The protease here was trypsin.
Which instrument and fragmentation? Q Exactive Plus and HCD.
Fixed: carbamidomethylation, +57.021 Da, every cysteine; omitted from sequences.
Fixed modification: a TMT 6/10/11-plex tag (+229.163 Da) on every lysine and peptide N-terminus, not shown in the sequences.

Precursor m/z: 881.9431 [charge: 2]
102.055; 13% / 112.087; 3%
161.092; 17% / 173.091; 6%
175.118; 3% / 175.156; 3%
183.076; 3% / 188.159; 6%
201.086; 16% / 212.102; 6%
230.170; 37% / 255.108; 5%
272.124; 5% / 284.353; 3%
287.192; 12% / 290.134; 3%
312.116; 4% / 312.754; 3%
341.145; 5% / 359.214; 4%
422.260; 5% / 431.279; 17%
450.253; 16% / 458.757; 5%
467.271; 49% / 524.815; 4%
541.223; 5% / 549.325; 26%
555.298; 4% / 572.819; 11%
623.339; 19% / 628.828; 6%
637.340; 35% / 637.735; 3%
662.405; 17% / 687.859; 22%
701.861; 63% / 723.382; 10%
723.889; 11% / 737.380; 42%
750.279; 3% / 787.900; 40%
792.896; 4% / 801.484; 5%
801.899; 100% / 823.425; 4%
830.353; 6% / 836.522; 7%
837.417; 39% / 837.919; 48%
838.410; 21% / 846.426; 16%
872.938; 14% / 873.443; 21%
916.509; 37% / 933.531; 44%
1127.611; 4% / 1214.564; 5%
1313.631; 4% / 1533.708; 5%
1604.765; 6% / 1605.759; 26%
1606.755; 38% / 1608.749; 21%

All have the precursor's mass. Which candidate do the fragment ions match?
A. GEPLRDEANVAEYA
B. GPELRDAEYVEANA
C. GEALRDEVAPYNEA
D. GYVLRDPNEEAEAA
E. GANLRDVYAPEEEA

Answer: D, GYVLRDPNEEAEAA.

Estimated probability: 0.99
Explained peaks:
102.055 imm(E)
112.087 imm(R-NH3)
161.092 y2
173.091 EA-CO internal
183.076 EA-H2O internal
201.086 EA internal
212.102 PN internal
230.170 intact tag
272.124 y3-H2O
287.192 b1
290.134 y3
341.145 PNE internal
422.260 a2
450.253 b2
541.223 PNEEA internal
549.325 b3
572.819 b8 2+
628.828 b9-NH3 2+
637.340 b9 2+
662.405 b4
701.861 b10 2+
737.380 b11 2+
792.896 b12-H2O 2+
801.484 b5-NH3
801.899 b12 2+
830.353 y8
837.417 b13 2+
837.919 b13 2+ 13C
872.938 p-H2O 2+
873.443 p-H2O 2+ 13C
916.509 b6-NH3
933.531 b6
1127.611 b8-NH3
1214.564 y11
1313.631 y12